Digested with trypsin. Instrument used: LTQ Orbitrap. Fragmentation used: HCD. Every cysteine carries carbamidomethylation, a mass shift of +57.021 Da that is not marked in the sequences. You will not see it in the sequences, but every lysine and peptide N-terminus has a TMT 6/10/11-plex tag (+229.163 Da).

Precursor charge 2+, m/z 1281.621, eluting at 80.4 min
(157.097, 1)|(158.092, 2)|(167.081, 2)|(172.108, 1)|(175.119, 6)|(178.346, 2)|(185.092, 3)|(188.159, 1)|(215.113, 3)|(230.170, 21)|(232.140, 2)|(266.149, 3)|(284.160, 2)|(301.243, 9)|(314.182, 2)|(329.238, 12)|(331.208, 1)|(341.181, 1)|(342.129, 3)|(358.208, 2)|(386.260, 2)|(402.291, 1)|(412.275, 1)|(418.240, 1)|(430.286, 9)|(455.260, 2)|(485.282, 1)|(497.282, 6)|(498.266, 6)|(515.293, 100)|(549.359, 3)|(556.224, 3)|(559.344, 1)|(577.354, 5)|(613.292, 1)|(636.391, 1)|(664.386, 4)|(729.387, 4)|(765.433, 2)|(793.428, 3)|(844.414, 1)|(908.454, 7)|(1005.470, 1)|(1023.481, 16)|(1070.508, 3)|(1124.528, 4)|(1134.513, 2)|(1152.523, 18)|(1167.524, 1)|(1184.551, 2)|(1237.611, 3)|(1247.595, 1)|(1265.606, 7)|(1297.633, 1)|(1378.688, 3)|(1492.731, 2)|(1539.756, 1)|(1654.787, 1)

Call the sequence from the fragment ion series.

The precursor has m/z 1281.621 and charge 2+, which gives a neutral mass of 2561.227 Da.

y series, read from the C-terminus, beginning at water plus a proton (19.018):
y1 175.119: +156.101 = R
y2 232.140: +57.021 = G
y3 331.208: +99.068 = V
y4 418.240: +87.032 = S
y5 515.293: +97.053 = P
y7 729.387: +214.094 = maybe D + V; order not shown
y8 844.414: +115.027 = D
y10 1070.508: +226.094 = maybe E + P; order not shown
y11 1184.551: +114.043 = N
y12 1297.633: +113.082 = L/I
y14 1539.756: +242.123 = maybe E + L/I; order not shown
y15 1654.787: +115.031 = D
Whole peptide (MH+) minus the last y ion: 907.45 = an unassigned stretch

b series (read from the N-terminus; start 1.007, a proton):
b1 329.238: +328.231 = V with the terminal +229.16
b2 430.286: +101.048 = T
b3 577.354: +147.068 = F
b4 664.386: +87.032 = S
b5 793.428: +129.042 = E
b6 908.454: +115.026 = D
b7 1023.481: +115.027 = D
b8 1152.523: +129.042 = E
b9 1265.606: +113.083 = L/I
b10 1378.688: +113.082 = L/I
b11 1492.731: +114.043 = N

Together the steps give VTFSEDDELLN<gap 226.094>D<gap 214.094>PSVGR, with each open stretch written as its mass. L = Leu or Ile.

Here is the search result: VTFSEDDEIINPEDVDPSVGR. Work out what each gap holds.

PE weighs 226.095, for the gap of 226.094.
VD weighs 214.095, for the gap of 214.094.
Calculated mass 2561.234 Da; observed 2561.227 Da.

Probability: 99%
Interpreted peaks:
- y1, 175.12
- y2, 232.14
- y3, 331.21
- y4, 418.24
- y5, 515.29
- y7, 729.39
- y8, 844.41
- y10, 1070.51
- y11, 1184.55
- y12, 1297.63
- y14, 1539.76
- y15, 1654.79
- b1, 329.24
- b2, 430.29
- b3, 577.35
- b4, 664.39
- b5, 793.43
- b6, 908.45
- b7, 1023.48
- b8, 1152.52
- b9, 1265.61
- b10, 1378.69
- b11, 1492.73
- y1-NH3, 158.09
- y2-NH3, 215.11
- y3-NH3, 314.18
- y5-H2O, 497.28
- y5-NH3, 498.27
- y6-NH3, 613.29
- y11-NH3, 1167.52
- b2-H2O, 412.28
- b3-H2O, 559.34
- b7-H2O, 1005.47
- b8-H2O, 1134.51
- b9-H2O, 1247.60
- a1, 301.24
- a2, 402.29
- a3, 549.36
- a4, 636.39
- a5, 765.43
- a8, 1124.53
- a9, 1237.61
- int VG, 157.10
- int PS-H2O, 167.08
- int PS, 185.09
- int PSV-H2O, 266.15
- int PSV, 284.16
- int PSVG, 341.18
- int PED, 342.13
- int PEDVD, 556.22
- tag ion, 230.17